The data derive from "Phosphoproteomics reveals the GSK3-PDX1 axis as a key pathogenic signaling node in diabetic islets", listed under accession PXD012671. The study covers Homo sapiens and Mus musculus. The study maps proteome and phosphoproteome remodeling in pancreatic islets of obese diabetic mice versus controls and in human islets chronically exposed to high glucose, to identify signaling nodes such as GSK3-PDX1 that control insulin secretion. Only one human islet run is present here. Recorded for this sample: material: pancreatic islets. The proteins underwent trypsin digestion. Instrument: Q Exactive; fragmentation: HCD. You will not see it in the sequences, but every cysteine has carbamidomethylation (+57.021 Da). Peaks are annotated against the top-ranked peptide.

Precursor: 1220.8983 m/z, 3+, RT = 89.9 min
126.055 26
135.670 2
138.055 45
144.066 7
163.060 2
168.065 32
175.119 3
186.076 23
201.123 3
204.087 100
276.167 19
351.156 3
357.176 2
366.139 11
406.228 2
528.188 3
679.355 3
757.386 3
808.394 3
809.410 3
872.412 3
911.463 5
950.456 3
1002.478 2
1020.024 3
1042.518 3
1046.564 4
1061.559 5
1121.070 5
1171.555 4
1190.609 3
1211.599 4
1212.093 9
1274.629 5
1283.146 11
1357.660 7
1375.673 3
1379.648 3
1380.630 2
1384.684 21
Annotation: 406.228 [y4], 757.386 [y7 +HDV], 872.412 [y8 +D], 1042.518 [y10 +GI], 1171.555 [y11 +E], 1357.660 [y13 +SV], 357.176 [b3 +DLQ], 809.410 [b8], 1190.609 [b12-H2O], 201.123 [a2], 138.055 [oxonium HexNAc fragment], 144.066 [oxonium HexNAc fragment], 168.065 [oxonium HexNAc-2H2O], 186.076 [oxonium HexNAc-H2O], 204.087 [oxonium HexNAc], 366.139 [oxonium HexHexNAc], 528.188 [oxonium Hex2HexNAc], 1283.146 [Y0 2+], 1384.684 [Y1 2+]
Sequence: DLQGNPIAN[Glycan:HexNAc3Hex3]ATISVEGIDHDVTSAK
Est. probability: 90%
Modifications: an N-glycan of composition HexNAc3Hex3 on N9
Formula: C150H246N34O71
Calculated mass: 3659.6684 Da
Error: +1.3 ppm
Explained intensity: 72%
Bonds covered: 8 of 24
Organism: Homo sapiens
Measured neutral mass: 3659.673 Da